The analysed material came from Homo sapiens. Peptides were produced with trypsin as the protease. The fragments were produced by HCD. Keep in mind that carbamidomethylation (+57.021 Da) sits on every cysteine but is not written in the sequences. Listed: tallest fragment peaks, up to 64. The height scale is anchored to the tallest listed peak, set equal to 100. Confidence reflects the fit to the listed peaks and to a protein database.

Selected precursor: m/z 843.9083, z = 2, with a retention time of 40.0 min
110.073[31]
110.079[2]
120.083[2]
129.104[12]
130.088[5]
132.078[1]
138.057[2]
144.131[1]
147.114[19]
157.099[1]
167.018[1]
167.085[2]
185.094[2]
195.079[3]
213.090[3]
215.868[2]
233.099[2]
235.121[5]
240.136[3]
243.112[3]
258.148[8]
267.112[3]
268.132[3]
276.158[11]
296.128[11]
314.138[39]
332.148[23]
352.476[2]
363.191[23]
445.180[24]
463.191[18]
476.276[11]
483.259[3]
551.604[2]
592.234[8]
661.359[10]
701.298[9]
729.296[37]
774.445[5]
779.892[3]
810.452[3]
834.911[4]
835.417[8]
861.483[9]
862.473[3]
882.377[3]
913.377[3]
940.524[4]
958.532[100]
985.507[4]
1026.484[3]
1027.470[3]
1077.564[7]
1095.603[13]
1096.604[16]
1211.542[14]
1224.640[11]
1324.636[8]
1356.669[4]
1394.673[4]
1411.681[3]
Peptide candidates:
1. (+42.01)-STTMEHPSLGQLSEK (confident)
Modifications: acetylation on the N-terminus | Intensity explained: 81% | Cleavages seen: 11 of 14 | Protein match: Integrin beta-8 (ITGB8, P26012) | Position in protein: 317-331 | Neutral mass: 1685.802 Da | Stretches of unproven order: S1-T3, G10-Q11
Identified fragments:
110.073[31] [immonium H]
110.079[2] [unknown]
120.083[2] [unknown]
129.104[12] [y1-H2O+]
130.088[5] [y1-NH3+]
132.078[1] [unknown]
138.057[2] [unknown]
144.131[1] [unknown]
147.114[19] [y1+]
157.099[1] [int(PS-CO)]
167.018[1] [unknown]
167.085[2] [int(PS-H2O)]
185.094[2] [int(PS)]
195.079[3] [unknown]
213.090[3] [b2-H2O+]
215.868[2] [unknown]
233.099[2] [int(TM)]
235.121[5] [int(HP)]
240.136[3] [unknown]
243.112[3] [unknown]
258.148[8] [y2-H2O+]
267.112[3] [int(EH)]
268.132[3] [unknown]
276.158[11] [y2+]
296.128[11] [unknown]
314.138[39] [b3-H2O+]
332.148[23] [b3+]
352.476[2] [unknown]
363.191[23] [y3+]
445.180[24] [b4-H2O+]
463.191[18] [b4+]
476.276[11] [y4+]
483.259[3] [int(PSLGQ)]
551.604[2] [unknown]
592.234[8] [b5+]
661.359[10] [y6+]
701.298[9] [a6+]
729.296[37] [b6+]
774.445[5] [y7+]
779.892[3] [unknown]
810.452[3] [unknown]
834.911[4] [prec-H2O++]
835.417[8] [prec-H2O++ 13C]
861.483[9] [y8+]
862.473[3] [unknown]
882.377[3] [unknown]
913.377[3] [b8+]
940.524[4] [y9-H2O+]
958.532[100] [y9+]
985.507[4] [unknown]
1026.484[3] [unknown]
1027.470[3] [unknown]
1077.564[7] [unknown]
1095.603[13] [unknown]
1096.604[16] [unknown]
1211.542[14] [b11+]
1224.640[11] [y11+]
1324.636[8] [b12+]
1356.669[4] [unknown]
1394.673[4] [unknown]
1411.681[3] [unknown]